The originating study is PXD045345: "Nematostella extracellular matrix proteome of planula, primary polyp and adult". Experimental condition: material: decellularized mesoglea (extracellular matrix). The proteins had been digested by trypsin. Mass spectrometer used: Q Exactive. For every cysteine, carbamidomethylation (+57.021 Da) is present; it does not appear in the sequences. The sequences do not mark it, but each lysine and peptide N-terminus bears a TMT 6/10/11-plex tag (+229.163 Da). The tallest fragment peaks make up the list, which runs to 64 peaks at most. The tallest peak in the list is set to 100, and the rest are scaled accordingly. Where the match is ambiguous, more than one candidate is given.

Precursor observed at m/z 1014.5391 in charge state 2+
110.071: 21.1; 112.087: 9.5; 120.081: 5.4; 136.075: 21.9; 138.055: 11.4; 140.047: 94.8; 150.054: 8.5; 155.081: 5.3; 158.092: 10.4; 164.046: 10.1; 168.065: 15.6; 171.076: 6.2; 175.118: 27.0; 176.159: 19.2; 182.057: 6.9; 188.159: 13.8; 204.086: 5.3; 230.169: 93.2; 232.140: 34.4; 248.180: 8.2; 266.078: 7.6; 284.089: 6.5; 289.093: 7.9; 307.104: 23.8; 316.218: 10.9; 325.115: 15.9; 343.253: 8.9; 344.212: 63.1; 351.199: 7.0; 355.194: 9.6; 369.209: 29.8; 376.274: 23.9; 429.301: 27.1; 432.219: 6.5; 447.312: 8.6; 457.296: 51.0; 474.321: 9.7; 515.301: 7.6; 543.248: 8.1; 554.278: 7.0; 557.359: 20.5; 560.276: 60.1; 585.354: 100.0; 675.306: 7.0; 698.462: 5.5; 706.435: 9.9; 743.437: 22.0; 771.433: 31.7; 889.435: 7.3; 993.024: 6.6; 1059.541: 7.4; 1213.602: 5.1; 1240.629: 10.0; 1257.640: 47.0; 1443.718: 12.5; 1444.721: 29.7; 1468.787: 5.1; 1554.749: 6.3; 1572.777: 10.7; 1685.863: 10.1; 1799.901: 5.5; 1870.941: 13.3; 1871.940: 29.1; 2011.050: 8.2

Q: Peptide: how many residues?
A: The peptide has 16 residues.

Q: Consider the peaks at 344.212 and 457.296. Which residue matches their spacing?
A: Difference 113.084, in line with leucine or isoleucine (L/I) (residue mass 113.084).

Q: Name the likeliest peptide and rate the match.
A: NLQWPTGLTIDQAEGR
Match confidence: 99%
Alternative assignments: -

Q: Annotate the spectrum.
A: immonium R-NH3 112.087 | y1-NH3+ 158.092 | y1+ 175.118 | cleaved tag 230.169 | y2+ 232.140 | a1+ 316.218 | b1+ 344.212 | int(PTGL) 369.209 | a2+ 429.301 | y4+ 432.219 | b2+ 457.296 | y5-NH3+ 543.248 | a3+ 557.359 | y5+ 560.276 | b3+ 585.354 | y6+ 675.306 | a4+ 743.437 | b4+ 771.433 | y8+ 889.435 | y10+ 1059.541 | y12+ 1257.640 | y13+ 1443.718 | b11+ 1468.787 | y14-NH3+ 1554.749

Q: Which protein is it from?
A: Uncharacterized protein (NEMVEDRAFT_v1g144281, A7T3E9), residues 85 to 100.